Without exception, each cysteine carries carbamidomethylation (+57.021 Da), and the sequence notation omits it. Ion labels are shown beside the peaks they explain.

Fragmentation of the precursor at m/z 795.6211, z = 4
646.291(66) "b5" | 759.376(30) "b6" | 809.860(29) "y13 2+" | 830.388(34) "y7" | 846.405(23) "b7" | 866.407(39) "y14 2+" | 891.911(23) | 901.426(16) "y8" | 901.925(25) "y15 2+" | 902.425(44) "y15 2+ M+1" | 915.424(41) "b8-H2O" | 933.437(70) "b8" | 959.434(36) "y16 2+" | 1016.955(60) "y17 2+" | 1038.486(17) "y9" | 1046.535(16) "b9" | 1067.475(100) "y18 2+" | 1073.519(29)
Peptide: NRYPDLSSLTDDALEQHWHAFGHQEGR
Certainty: almost certain
Close rivals: n/a
Theoretical neutral mass: 3178.4605 Da
Precursor mass error: -1.6 ppm
Matched intensity: 92%
Bond coverage: 13 of 26
From protein: Glycosyl transferase (PP_1786, Q88LZ0)
Measured neutral mass: 3178.455 Da

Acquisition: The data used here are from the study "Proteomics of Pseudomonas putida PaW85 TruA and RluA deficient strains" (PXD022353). The analysed material came from Pseudomonas putida KT2440. Peptides were produced with trypsin as the protease. Note that the instrument was LTQ Orbitrap XL.